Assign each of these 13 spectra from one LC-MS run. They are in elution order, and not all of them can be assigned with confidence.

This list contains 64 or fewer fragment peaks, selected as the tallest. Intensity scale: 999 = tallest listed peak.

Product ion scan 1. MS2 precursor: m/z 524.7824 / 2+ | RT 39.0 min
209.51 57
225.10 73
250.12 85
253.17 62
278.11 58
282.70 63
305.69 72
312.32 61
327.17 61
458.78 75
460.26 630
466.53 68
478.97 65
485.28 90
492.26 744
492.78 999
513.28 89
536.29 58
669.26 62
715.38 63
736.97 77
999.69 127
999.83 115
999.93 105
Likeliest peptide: LRQDM[Oxidation]TLR, probability 0.40
Assignments: 492.78 is precursor-64^2; 485.28 is a4; 513.28 is b4; 253.17 is b2-17; 536.29 is y4

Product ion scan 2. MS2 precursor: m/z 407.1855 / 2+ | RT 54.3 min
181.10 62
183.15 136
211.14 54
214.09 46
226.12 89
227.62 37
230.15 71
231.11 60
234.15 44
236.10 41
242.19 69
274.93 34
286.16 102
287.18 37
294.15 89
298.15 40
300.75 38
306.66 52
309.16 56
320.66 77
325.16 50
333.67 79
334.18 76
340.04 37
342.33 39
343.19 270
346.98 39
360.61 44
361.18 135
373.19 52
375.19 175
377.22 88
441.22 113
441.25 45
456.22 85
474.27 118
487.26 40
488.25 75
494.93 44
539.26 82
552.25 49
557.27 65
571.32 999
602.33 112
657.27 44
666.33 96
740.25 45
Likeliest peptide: no peptide assigned

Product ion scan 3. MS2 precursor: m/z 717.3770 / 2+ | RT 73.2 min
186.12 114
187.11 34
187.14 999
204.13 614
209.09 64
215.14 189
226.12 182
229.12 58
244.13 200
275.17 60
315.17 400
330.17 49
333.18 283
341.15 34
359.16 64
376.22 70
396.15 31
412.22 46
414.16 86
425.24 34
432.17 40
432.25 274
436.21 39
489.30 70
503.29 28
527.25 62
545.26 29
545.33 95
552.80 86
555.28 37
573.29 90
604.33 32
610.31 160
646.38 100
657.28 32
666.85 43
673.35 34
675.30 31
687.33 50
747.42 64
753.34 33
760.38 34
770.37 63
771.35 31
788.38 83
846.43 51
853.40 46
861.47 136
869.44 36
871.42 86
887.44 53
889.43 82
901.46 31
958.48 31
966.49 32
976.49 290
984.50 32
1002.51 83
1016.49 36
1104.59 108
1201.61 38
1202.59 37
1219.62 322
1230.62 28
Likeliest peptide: none found

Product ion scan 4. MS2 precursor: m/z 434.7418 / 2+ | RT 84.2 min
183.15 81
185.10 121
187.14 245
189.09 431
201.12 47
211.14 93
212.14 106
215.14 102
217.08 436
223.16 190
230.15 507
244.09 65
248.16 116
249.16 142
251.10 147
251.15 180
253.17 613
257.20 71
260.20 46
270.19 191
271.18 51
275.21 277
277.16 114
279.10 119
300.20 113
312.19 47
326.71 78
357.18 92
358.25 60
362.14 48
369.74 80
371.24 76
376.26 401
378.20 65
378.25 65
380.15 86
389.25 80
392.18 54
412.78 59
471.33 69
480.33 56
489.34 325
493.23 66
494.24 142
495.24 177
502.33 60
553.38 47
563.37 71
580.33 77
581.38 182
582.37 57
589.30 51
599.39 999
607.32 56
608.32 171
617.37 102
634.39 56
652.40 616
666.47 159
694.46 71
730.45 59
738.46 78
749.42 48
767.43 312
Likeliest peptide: no peptide assigned

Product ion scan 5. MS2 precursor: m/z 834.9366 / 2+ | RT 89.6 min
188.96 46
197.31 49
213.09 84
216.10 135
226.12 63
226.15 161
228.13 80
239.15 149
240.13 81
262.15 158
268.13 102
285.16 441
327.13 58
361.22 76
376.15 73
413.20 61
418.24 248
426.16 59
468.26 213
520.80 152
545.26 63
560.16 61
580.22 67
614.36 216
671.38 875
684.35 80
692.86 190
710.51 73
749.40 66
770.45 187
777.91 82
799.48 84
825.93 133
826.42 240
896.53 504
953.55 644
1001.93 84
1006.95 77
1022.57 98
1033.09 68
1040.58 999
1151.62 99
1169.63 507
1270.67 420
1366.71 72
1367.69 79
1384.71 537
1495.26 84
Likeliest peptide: unassigned

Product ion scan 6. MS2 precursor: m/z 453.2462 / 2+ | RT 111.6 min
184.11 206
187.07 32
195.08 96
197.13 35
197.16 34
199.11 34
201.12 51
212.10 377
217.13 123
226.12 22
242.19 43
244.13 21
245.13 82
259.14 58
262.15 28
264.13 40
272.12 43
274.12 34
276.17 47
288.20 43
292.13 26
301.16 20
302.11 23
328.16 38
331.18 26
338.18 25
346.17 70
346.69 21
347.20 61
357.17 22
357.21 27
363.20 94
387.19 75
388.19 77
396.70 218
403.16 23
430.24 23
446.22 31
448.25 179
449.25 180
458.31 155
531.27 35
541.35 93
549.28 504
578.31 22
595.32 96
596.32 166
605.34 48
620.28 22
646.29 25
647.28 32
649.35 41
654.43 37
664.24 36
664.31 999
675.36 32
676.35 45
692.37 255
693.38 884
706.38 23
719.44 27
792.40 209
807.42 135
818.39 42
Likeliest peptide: none found

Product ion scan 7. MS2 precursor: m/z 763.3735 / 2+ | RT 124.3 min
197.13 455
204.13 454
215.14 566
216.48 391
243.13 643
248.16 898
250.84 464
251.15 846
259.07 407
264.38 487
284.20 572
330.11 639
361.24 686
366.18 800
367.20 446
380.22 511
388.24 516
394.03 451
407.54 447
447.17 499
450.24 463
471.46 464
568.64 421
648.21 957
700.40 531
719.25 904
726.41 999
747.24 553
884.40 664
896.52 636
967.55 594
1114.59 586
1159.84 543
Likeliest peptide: not identified

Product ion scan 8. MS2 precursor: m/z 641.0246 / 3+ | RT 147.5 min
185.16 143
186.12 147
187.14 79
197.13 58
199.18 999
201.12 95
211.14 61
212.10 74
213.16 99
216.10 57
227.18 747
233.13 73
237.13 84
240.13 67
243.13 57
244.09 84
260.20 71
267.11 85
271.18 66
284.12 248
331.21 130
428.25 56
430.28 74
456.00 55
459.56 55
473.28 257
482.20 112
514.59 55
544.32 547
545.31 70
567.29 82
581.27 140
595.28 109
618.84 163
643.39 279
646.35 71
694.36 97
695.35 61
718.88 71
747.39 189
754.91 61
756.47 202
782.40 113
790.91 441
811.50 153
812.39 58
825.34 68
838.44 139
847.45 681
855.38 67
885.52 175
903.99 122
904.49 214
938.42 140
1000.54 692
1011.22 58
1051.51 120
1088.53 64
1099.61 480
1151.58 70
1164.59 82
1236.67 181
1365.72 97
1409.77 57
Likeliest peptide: unknown
Several fragments fit a peptide of similar m/z: ILLSGAEHVDELVAGQLR, charge 3, m/z 640.69; its peaks: 227.18 is b2; 473.28 is y4; 544.32 is y5; 643.39 is y6; 756.47 is y7; 885.52 is y8; 1000.54 is y9; 1099.61 is y10; 1164.59 is b11; 1236.67 is y11; 1365.72 is y12

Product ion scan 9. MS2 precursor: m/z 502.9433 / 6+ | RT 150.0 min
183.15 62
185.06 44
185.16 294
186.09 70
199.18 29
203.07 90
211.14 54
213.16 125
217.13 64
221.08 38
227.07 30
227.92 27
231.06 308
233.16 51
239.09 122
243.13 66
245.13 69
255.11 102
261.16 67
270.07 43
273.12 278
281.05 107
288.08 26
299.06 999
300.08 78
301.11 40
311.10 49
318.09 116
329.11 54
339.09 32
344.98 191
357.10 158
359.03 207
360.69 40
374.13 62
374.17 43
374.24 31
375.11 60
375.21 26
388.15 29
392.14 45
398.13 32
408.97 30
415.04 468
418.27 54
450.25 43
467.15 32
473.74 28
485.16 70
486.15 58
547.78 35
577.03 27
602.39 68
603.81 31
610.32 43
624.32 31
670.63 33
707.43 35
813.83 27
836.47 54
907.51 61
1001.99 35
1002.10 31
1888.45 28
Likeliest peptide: unknown

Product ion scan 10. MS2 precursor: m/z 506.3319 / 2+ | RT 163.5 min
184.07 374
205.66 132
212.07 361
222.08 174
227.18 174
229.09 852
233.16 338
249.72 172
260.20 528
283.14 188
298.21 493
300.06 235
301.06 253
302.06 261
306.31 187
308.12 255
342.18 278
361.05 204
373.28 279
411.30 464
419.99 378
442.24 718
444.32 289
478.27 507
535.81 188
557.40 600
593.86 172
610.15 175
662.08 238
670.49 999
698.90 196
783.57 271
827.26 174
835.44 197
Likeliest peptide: unidentified

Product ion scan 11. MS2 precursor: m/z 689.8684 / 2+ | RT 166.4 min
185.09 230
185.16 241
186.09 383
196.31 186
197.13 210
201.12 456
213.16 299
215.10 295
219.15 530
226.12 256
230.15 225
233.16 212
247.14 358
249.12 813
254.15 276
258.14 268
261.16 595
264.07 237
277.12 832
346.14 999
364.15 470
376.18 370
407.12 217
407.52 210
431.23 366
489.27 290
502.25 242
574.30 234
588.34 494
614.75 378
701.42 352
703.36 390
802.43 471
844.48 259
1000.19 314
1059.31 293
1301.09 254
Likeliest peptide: unknown

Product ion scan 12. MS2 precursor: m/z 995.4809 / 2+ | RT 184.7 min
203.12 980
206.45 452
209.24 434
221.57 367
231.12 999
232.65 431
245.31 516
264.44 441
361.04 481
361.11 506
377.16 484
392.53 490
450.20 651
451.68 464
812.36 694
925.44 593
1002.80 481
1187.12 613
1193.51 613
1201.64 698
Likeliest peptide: no reliable match

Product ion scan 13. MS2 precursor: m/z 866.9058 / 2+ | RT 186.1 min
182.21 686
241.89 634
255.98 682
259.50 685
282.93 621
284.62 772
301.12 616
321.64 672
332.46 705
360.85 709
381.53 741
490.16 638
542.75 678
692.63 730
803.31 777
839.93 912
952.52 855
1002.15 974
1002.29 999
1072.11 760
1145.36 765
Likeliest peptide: no reliable match

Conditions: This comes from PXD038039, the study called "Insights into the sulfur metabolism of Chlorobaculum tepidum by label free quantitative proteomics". The sample was taken from Chlorobaculum tepidum TLS. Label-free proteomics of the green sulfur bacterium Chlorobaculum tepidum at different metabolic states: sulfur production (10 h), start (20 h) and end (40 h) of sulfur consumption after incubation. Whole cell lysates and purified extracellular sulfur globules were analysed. enzyme=trypsin. MS/MS fragmentation: HCD.